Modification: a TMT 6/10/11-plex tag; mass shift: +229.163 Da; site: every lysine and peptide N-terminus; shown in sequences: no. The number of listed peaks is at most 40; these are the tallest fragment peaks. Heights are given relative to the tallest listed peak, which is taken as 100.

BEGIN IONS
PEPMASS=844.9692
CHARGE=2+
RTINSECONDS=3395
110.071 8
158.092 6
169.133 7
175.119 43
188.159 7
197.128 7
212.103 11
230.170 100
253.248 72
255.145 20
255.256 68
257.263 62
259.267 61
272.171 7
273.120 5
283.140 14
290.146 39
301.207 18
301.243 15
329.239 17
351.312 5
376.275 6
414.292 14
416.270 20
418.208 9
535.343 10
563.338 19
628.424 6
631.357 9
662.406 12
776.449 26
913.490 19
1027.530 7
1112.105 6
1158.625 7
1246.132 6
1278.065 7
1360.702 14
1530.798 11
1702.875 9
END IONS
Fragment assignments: 175.119 = y1, 272.171 = y2, 631.357 = y5, 913.490 = y8, 1027.530 = y9, 1360.702 = y12, 329.239 = b1, 416.270 = b2, 563.338 = b3, 662.406 = b4, 776.449 = b5, 158.092 = y1-NH3, 255.145 = y2-NH3, 418.208 = y3-NH3, 301.243 = a1, 535.343 = a3, 283.140 = internal-PNA, 230.170 = cleaved tag
Top hit: VSFVNPNAPVYPR, near certain, 99%
Chemical formula: C76[13C]4H122N19[15N]O20
Calculated mass: 1687.9249 Da
Mass error: -0.6 ppm
Precursor neutral mass: 1687.924 Da

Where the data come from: Sample: Lathyrus oleraceus subsp. oleraceus. Experimental condition: material: seed protein isolate. Cleavage enzyme: trypsin. The mass spectrometer used for acquisition was Q Exactive.